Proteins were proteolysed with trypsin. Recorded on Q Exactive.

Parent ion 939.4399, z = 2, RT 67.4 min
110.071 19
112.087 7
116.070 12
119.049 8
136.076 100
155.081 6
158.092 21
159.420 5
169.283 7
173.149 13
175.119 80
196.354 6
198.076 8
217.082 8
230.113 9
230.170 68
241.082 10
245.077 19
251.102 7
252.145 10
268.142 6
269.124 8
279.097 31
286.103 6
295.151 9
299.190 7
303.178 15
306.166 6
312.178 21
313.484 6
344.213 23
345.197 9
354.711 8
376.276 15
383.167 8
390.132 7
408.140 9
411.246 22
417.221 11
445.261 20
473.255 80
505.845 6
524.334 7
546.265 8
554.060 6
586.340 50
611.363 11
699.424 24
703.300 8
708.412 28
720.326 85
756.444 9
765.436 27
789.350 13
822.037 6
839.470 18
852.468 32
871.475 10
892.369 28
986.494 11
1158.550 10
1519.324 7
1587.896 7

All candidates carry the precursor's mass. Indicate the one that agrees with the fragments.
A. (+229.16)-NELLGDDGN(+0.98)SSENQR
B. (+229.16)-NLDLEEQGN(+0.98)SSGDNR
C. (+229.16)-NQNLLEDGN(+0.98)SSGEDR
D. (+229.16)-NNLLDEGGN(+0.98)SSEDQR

A, that is, (+229.16)-NELLGDDGN(+0.98)SSENQR.

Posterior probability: 99%
Identified fragments: y1 (175.119), y2 (303.178), y3 (417.221), y4 (546.265), y6 (720.326), y8 (892.369), b1 (344.213), b2 (473.255), b3 (586.340), b4 (699.424), b5 (756.444), b6 (871.475), b7 (986.494), b9 (1158.550), y1-17 (158.092), a2 (445.261), int. SE (217.082), immonium R-17 (112.087), tag ion (230.170)